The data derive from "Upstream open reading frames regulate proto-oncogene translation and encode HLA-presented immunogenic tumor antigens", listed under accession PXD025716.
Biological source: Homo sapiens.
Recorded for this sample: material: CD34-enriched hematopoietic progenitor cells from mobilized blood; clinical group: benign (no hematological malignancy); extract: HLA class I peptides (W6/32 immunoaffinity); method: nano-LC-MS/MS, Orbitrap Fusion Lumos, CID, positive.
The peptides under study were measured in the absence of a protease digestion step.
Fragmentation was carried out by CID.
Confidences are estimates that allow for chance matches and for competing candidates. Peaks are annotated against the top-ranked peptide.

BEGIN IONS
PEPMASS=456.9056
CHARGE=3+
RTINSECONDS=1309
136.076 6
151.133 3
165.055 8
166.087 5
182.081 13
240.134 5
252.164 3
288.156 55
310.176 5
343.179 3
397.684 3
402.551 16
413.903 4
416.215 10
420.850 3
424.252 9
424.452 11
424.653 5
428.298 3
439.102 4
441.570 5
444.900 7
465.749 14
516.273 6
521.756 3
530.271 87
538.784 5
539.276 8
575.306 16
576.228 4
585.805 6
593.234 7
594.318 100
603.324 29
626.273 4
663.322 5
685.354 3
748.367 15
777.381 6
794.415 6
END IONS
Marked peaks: 182.081 = y1 +Y, 310.176 = y2 +K, 575.306 = b4, 288.156 = b4(2+), 416.215 = b6(2+) +QQ, 465.749 = b7(2+) +V, 530.271 = b8(2+) +E, 594.318 = b9(2+) +K, 777.381 = y6-17, 685.354 = b5-18, 343.179 = b5-18(2+), 521.756 = b8-17(2+), 585.805 = b9-17(2+), 136.076 = Imm-Y
Peptide: RRFDQQVEKY [0.99]
Modifications: none | Formula: C60H93N19O18 | Precursor mass error: +0.3 ppm | Explained intensity: 64% | Bonds covered: 5 of 9 | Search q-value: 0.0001 | Protein: 5' exonuclease Apollo (DCLRE1B, Q9H816) | Protein positions: 519-528 | Organism: Homo sapiens | Precursor neutral mass: 1367.695 Da | Stretches of unproven order: R1-D4